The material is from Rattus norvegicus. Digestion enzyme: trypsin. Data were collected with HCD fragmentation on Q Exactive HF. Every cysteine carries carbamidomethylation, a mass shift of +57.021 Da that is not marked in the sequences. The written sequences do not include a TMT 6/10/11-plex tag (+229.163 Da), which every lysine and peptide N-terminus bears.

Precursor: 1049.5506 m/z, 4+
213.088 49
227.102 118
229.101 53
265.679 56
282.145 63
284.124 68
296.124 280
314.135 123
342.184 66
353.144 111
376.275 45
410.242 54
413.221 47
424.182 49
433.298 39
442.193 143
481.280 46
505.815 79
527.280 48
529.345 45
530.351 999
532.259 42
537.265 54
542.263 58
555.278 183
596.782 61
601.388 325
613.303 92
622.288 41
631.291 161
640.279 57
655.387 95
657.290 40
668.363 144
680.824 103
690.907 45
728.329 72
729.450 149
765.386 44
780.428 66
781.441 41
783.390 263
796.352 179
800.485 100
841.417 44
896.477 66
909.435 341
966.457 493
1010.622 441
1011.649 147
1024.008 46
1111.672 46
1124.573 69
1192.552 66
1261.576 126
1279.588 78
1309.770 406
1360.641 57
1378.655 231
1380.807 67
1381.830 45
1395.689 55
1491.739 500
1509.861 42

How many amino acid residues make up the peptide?
Length: 36 residues.

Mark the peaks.
y1 = 376.275, y2 = 433.298, y3 = 530.351, y3++ = 265.679, y4 = 601.388, y5 = 729.450, y6 = 800.485, y8 = 1010.622, y8++ = 505.815, y9 = 1111.672, y11 = 1309.770, y11++ = 655.387, y12 = 1380.807, y12++ = 690.907, y13 = 1509.861, b2 = 537.265, b5 = 796.352, b6 = 909.435, b7 = 966.457, b9 = 1192.552, b10 = 1279.588, b11 = 1378.655, b12 = 1491.739, b10-H2O = 1261.576, b11-H2O = 1360.641, internal PD = 213.088, internal PE = 227.102, internal PM = 229.101, internal GPE = 284.124, internal PES-H2O = 296.124, internal PES = 314.135, internal PML = 342.184, internal PLAQ = 410.242, internal PMLA = 413.221, internal PDTQ = 442.193, internal PLAQA = 481.280, internal PMLAE = 542.263, internal PDTQL = 555.278, internal PMLAEA = 613.303, internal PDTQLL = 668.363

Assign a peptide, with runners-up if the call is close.
FCSGDLGPESVLPDTQLLDPMLAEAPTTPLAQAPGK
Certainty: 99%

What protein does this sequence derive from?
Long-chain fatty acid transport protein 1 (Slc27a1, P97849), residues 203 to 238.

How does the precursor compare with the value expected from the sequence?
Error +2.3 ppm vs. calculated m/z 1049.5481.